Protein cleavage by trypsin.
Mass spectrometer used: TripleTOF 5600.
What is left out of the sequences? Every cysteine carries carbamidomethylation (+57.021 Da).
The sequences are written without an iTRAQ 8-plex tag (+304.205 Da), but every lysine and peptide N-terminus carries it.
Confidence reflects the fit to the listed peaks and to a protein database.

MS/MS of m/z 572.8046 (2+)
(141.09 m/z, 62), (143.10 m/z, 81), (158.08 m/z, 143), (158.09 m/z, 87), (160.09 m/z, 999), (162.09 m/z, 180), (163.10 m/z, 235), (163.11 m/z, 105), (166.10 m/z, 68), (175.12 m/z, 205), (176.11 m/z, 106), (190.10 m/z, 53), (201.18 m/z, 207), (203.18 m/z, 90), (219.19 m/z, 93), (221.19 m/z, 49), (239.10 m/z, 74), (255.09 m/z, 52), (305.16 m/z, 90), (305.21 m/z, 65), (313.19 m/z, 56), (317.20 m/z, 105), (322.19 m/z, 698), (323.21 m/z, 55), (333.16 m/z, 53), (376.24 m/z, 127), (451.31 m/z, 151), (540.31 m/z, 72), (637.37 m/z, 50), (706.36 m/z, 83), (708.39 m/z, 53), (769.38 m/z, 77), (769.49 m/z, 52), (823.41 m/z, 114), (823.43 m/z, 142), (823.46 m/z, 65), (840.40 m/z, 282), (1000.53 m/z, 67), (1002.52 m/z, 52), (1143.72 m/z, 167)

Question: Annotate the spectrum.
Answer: 158.09 [y1-NH3]; 175.12 [y1]; 305.16 [y2-NH3]; 305.21 [intact tag]; 322.19 [y2]; 376.24 [b1]; 637.37 [b3]; 708.39 [b4]; 823.43 [b5]

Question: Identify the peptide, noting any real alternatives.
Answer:
1. AFNADFR [good]

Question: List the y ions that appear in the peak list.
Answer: y1 and y2.

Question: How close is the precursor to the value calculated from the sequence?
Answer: theoretical_mz=572.8063; error=-2.9 ppm.

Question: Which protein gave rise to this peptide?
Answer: Isovaleryl-CoA dehydrogenase, mitochondrial (Ivd, Q9JHI5), residues 418 to 424 (not unique: other genes encoding it, 1).

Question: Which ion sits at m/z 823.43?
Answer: It is b5 at m/z 823.43: the first 5 residues (AFNAD), charge 1+.